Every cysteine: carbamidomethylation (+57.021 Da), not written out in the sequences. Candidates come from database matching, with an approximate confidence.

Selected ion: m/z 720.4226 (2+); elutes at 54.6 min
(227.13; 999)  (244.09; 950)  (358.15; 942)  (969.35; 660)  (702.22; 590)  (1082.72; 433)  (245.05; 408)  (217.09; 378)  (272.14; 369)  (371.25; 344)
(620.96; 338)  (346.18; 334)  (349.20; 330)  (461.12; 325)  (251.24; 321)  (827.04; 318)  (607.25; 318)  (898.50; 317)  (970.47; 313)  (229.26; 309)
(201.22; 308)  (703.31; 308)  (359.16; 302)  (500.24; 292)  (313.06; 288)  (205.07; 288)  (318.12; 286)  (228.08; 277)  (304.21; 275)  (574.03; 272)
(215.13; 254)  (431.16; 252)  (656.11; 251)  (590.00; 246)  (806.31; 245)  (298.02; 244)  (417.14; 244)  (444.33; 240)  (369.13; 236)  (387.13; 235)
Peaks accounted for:
y2+	244.09
y3+	359.16
y8+	898.50
y9+	969.35
y10+	1082.72
y11++	607.25
b2+	227.13
b3+	358.15
y9+ iso1	970.47
Call: ILMLAAQNILN[+0.9840]PK
Chance of being right: 65%
Competing matches: ILMLAAQN[+0.9840]ILNPK (20%); ILMLAAQ[+0.9840]NILNPK (10%)
These differ only in where the modification sits.
Source protein: DNA-directed RNA polymerase subunit beta' (rpoC, P37871); Species: Bacillus subtilis; Observed mass: 1438.831 Da

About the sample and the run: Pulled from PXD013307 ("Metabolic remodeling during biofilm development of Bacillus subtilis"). The sample was prepared from Bacillus subtilis subsp. subtilis NCIB 3610 = ATCC 6051 = DSM 10. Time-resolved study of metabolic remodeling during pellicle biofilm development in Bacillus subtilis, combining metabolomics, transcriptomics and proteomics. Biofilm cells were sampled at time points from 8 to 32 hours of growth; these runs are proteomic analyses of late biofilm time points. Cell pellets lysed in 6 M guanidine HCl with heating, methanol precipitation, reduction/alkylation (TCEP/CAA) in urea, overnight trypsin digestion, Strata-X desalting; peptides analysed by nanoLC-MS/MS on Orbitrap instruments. Sample details: strain: NCIB 3610; material: pellicle biofilm cells; time: 28 h. The protein sample was treated with trypsin for digestion. Fragmented by HCD. MS2 resolution: low (0.5 m/z tolerance).